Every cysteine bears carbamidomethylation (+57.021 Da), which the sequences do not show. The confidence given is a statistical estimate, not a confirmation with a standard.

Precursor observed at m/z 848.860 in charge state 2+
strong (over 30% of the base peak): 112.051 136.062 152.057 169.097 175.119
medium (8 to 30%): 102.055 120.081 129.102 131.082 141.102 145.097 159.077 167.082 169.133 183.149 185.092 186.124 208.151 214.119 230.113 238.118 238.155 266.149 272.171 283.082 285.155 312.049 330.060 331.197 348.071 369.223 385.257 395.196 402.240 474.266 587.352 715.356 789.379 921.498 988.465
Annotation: 175.119: y1 +R | 385.257: y3 +PL | 169.097: b2 +AP | 921.498: y9-98 | 141.102: a2
Putative IDs:
- APLS(ph)DNPNAANS(ph)PLR | 90%
Mods: phosphorylation on S4 and phosphorylation on S12
Formula: C64H107N21O29P2
Monoisotopic mass: 1695.7019 Da
Intensity explained: 19%
Bonds covered: 3 of 14
Protein: Sporulation-specific protein 6 (NCU05972, Q7S033)
Protein positions: 14-28
Neutral mass: 1695.705 Da
Residues whose order the peaks leave open: A1-P2, L3-S12, P13-L14

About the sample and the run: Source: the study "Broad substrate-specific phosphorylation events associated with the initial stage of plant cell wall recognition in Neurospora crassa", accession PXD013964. Source species: Neurospora crassa. Protease for the digest: trypsin. The instrument used was Q Exactive.